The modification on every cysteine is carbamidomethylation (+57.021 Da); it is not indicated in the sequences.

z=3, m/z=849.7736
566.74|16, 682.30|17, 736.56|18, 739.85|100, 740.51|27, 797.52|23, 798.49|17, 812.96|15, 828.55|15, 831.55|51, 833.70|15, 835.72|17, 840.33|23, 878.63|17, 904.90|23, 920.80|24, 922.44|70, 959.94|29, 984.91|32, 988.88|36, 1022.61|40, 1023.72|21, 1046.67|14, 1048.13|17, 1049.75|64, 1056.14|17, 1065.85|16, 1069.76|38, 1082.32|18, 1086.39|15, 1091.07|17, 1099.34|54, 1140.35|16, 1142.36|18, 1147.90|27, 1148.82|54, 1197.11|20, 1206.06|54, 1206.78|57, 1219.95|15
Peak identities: y7 at 739.85, y14^2 at 797.52, y16^2 at 920.80, y17^2 at 984.91, y18^2 at 1049.75, y19^2 at 1099.34, y20^2 at 1148.82, y21^2 at 1206.06, b9 at 1069.76, b20^2 at 1147.90, y10-NH3 at 1065.85, b18-H2O^2 at 1046.67, b19-H2O^2 at 1082.32
Possible identities:
  K[+8.0142]DVVEEVFDDR[+10.0083]DEVDLSTALVK[+8.0142]: 99%
Elemental formula: C91[13C]18H177N19[15N]8O41
Monoisotopic mass: 2546.2962 Da
Share of listed intensity explained: 44%
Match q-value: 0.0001
Protein: Transcription termination/antitermination protein NusA (nusA, A0A0H3K8E2)
Taxon: Staphylococcus aureus

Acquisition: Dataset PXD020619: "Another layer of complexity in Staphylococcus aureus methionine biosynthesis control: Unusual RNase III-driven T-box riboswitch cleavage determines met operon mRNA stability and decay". Material from Staphylococcus aureus subsp. aureus str. Newman was analysed. The protease used was trypsin. Fragmentation was carried out by CID. Low-resolution MS/MS; allow 0.5 m/z on fragment masses.